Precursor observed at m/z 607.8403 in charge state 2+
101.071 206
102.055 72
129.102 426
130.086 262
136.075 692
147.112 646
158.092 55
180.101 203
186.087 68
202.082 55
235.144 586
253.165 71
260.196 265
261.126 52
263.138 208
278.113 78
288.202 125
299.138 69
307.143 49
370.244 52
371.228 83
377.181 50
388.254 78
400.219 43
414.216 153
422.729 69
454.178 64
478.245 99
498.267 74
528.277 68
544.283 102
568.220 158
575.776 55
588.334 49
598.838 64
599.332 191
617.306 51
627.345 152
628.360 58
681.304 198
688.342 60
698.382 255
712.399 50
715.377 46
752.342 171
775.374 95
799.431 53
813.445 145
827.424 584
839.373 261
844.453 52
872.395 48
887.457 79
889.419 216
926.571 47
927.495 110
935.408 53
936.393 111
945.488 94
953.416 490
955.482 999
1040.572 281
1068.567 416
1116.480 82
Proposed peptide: LREEVAEQIK, confident, 99%
Elemental formula: C52H91N15O18; Theoretical neutral mass: 1213.6667 Da; Precursor mass error: -0.5 ppm; Backbone bonds with an ion: 7 of 9; Neutral mass: 1213.666 Da; Order not shown by the fragments: L1-R2
Assignments:
- 101.071: immonium Q
- 102.055: immonium E
- 129.102: y1-H2O
- 130.086: y1-NH3
- 147.112: y1
- 253.165: b2-NH3
- 260.196: y2
- 370.244: y3-H2O
- 371.228: y3-NH3
- 388.254: y3
- 414.216: b7^2
- 478.245: b8^2
- 528.277: b4
- 588.334: y5
- 598.838: precursor-H2O^2
- 599.332: precursor-NH3^2
- 627.345: b5
- 698.382: b6
- 799.431: a7
- 827.424: b7
- 945.488: y8
- 955.482: b8
- 1040.572: a9
- 1068.567: b9
Likely interfering peptide: VYNSALNM(+15.99)C(+57.02)K (2+), giving b2 263.138, y2 307.143, b3 377.181, y3 454.178, y4 568.220, y5 681.304, y6 752.342, y7 839.373, y8 953.416, y9 1116.480

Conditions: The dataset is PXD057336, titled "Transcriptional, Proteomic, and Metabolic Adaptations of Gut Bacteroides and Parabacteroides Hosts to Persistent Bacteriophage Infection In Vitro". Protein digestion was performed with trypsin. MS instrument: Orbitrap Exploris 480 | fragmentation: HCD.